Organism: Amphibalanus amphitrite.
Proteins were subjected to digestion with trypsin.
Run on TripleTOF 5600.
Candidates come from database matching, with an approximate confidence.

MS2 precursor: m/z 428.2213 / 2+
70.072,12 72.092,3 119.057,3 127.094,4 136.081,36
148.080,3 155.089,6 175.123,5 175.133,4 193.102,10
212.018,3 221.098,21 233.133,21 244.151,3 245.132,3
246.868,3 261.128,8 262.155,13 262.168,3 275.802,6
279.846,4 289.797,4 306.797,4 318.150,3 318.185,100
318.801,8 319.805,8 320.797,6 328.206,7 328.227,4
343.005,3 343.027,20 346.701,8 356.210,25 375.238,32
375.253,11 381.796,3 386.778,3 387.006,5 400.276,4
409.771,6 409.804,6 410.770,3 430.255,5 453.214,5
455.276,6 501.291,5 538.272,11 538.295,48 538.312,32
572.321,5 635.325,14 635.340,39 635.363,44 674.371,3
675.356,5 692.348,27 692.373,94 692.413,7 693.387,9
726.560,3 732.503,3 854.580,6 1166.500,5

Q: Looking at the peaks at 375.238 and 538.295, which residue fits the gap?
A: Delta = 163.057; match: tyrosine (Y) (residue mass 163.063).

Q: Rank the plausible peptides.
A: YGPYISR
How sure: confident, 99%
Could also be: none close

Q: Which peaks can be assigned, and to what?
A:
ion	m/z
a1	136.081
y1	175.123
a2	193.102
b2	221.098
internal PY-28	233.133
y2-18	244.151
y2-17	245.132
internal PY	261.128
y2	262.155
b3	318.150
y5(2+)	318.185
y6(2+)	346.701
y3	375.238
y4	538.295
y5	635.340
y6-18	674.371
y6-17	675.356
y6	692.373
y6 iso1	693.387

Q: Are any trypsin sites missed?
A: No site was missed.

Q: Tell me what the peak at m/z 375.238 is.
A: The peak at m/z 375.238 is the ion y3, which here means the last 3 residues (ISR), charge 1+.

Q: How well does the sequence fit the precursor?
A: The calculated m/z comes out at 428.2216, for an error of -0.7 ppm.